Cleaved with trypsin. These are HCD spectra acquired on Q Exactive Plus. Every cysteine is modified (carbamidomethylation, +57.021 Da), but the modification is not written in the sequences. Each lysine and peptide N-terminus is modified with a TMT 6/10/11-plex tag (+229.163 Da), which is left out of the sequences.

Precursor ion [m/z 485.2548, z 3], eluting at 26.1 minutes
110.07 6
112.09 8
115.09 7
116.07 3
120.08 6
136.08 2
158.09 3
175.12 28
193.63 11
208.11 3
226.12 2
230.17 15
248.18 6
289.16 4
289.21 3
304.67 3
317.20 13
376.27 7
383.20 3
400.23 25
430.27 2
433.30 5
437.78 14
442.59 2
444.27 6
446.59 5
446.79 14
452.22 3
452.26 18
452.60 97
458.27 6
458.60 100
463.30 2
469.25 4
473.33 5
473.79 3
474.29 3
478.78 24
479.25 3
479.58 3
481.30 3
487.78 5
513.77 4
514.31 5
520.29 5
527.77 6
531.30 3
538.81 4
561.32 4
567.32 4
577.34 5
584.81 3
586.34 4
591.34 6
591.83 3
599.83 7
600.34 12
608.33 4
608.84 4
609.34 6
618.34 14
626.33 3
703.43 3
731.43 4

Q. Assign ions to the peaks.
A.
y1 +R: 175.12
y3 +PQ: 400.23
b1 +S: 317.20
b3 +PF: 561.32
b4 +G: 618.34
b5 +I: 731.43
b6^2+ +R: 444.27
b7^2+ +S(ph): 527.77
y1-17: 158.09
y3-17: 383.20
y4-98: 469.25
y9-98^2+: 520.29
b4-18: 600.34
b7-98^2+: 478.78
b9-98^2+: 591.34
a1: 289.21
a5: 703.43
parent-98^3+: 452.60
parent-18^3+: 479.25
parent-17^3+: 479.58
internal PQ: 226.12
R-17 immonium: 112.09
F immonium: 120.08
cleaved tag: 230.17

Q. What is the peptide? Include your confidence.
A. SPFGIRS(ph)PQR
Reliability: high, 99%
Alternatives: none

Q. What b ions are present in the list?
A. b1, b3, b4, b5, b6 and b7.

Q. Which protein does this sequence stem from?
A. Titin isoform X1 (ttn.1, A0AC58GHJ4), residues 27012 to 27021.